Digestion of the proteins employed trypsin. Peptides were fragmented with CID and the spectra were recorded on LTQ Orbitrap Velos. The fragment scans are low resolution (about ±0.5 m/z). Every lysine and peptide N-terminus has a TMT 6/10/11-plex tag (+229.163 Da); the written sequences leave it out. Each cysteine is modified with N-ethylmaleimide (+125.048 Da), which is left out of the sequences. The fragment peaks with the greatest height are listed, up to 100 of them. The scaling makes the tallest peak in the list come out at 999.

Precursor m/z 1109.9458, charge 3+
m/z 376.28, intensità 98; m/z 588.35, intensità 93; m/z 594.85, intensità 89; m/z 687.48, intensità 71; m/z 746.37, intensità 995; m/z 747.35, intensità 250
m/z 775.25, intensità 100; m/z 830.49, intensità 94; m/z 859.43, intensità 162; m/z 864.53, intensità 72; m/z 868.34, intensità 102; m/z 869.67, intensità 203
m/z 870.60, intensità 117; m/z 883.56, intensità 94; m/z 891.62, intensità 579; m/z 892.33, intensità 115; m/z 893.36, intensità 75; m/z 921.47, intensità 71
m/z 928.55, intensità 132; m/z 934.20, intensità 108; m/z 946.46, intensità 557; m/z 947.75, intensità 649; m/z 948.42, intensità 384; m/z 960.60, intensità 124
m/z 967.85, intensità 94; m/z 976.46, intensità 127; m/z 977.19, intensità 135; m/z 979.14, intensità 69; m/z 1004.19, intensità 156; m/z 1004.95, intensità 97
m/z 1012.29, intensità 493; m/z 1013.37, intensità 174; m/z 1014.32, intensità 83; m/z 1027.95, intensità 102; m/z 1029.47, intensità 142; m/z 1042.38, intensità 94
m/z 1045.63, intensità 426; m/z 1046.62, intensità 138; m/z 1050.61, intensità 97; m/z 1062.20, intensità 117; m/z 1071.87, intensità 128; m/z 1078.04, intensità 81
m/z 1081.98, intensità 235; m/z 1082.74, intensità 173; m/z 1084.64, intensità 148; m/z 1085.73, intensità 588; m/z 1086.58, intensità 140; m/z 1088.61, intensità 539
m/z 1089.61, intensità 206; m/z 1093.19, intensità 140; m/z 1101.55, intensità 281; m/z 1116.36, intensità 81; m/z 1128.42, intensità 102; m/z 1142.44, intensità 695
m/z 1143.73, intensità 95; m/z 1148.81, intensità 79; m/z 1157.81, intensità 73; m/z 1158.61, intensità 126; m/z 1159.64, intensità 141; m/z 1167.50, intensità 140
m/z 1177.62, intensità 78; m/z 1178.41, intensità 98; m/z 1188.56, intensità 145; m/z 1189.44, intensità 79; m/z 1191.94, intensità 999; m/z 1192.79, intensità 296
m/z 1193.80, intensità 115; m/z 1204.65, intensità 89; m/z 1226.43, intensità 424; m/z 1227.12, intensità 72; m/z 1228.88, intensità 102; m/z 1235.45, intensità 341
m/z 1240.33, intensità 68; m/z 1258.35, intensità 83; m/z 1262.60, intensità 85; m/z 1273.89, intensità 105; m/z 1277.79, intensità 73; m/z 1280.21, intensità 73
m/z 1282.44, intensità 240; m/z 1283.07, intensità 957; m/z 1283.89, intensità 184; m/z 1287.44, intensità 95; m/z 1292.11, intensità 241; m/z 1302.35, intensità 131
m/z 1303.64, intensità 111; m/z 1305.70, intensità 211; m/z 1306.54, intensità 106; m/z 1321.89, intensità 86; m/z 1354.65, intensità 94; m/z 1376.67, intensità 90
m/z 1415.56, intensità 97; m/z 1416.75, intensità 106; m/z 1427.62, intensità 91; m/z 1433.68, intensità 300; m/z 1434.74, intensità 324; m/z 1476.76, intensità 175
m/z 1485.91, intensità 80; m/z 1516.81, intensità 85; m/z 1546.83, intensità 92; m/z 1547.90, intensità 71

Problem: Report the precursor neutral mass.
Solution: Neutral mass = 3 × (m/z − 1.00728) = 3326.816 Da.

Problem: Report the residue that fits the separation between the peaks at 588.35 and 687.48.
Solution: The spacing of 99.13 matches valine (V), whose residue mass is 99.07.

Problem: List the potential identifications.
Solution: ETQVAAMEVGGITQHIGAFLVSLPSGEK (confidence 99%)

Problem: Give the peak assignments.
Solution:
- y1, 376.28
- y5, 746.37
- y6, 859.43
- y7, 946.46
- y8, 1045.63
- y9, 1158.61
- y10, 1305.70
- y11, 1376.67
- y12, 1433.68
- y13, 1546.83
- y18++, 1042.38
- y26++, 1434.74
- b3, 588.35
- b4, 687.48
- b7, 960.60
- b9, 1188.56
- b13, 1516.81
- b15++, 891.62
- b16++, 947.75
- b17++, 976.46
- b18++, 1012.29
- b19++, 1085.73
- b20++, 1142.44
- b21++, 1191.94
- b22++, 1235.45
- b23++, 1292.11
- y12-NH3, 1416.75
- y5 13C, 747.35
- y8 13C, 1046.62
- b9 13C, 1189.44
- y10 13C, 1306.54
- y13 13C, 1547.90

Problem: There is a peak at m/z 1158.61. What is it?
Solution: m/z 1158.61 = y9; the last 9 residues (LVSLPSGEK), charge 1+.